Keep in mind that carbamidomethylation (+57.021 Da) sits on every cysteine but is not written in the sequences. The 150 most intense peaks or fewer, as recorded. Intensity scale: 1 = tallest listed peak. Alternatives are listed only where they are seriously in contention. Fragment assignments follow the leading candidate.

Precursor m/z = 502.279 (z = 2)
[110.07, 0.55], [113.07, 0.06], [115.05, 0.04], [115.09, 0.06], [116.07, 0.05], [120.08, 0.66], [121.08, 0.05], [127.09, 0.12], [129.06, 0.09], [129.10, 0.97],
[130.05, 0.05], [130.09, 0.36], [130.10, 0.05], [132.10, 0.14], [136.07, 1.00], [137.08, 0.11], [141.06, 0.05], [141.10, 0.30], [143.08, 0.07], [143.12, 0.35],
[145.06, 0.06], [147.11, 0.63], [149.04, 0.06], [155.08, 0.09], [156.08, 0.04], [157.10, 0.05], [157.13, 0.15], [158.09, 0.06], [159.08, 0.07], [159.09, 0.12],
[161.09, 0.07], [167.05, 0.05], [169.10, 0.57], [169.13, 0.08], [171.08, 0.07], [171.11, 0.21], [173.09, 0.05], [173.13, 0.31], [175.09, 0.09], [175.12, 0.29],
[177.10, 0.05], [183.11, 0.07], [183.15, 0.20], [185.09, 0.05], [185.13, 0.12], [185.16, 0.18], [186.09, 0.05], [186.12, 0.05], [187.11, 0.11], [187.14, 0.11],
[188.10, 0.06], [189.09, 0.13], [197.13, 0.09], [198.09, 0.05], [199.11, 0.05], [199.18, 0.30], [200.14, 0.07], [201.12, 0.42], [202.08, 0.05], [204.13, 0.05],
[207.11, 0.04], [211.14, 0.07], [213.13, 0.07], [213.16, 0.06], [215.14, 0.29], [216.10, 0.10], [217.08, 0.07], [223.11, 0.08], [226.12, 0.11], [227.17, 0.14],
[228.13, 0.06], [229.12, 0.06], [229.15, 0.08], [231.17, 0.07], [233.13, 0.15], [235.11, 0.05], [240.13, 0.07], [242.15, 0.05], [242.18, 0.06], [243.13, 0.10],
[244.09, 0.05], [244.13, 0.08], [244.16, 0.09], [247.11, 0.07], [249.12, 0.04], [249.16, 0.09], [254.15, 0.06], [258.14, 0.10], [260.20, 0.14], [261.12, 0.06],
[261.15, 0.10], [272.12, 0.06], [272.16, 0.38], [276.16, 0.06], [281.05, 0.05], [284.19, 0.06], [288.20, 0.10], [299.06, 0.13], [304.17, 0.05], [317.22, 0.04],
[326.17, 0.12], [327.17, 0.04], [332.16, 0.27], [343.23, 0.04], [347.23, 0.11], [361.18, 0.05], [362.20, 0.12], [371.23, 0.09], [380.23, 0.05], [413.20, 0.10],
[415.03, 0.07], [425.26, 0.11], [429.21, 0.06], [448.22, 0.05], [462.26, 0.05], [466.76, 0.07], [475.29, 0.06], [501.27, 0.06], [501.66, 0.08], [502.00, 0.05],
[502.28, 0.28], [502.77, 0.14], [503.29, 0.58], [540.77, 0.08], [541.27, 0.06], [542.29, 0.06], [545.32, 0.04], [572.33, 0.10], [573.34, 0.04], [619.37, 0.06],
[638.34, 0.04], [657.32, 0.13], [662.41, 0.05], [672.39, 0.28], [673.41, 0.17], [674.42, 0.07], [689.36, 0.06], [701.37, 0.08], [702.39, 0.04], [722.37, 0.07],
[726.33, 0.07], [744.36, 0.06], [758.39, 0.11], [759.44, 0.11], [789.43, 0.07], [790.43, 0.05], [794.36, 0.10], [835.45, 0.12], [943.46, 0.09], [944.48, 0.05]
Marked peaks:
* 147.11 = y1 +K
* 260.20 = y2 +I
* 347.23 = y3 +S
* 462.26 = y4 +D
* 722.37 = y6 +M[+15.9949]I
* 835.45 = y7 +I
* 466.76 = y8++ +P
* 169.10 = b2 +AP
* 429.21 = b4 +IM[+15.9949]
* 542.29 = b5 +I
* 657.32 = b6 +D
* 744.36 = b7 +S
* 129.10 = y1-H2O
* 130.09 = y1-NH3
* 242.18 = y2-H2O
* 726.33 = b7-H2O
* 141.10 = a2
* 130.10 = y1-H2O 13C
Candidate: APIM[+15.9949]IDSIK
Conf.: 98%
Elemental formula: C44H78N10O14S; Matched intensity: 20%; Cleavages seen: 8 of 8; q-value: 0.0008; Measured neutral mass: 1002.543 Da; Order not shown by the fragments: none

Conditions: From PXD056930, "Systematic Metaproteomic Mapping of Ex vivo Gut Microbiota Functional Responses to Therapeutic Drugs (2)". Conditions of this sample: organism: human gut metagenome; material: feces (ex vivo cultured gut microbiota). For digestion, trypsin was used. Instrument: Orbitrap Exploris 480, HCD.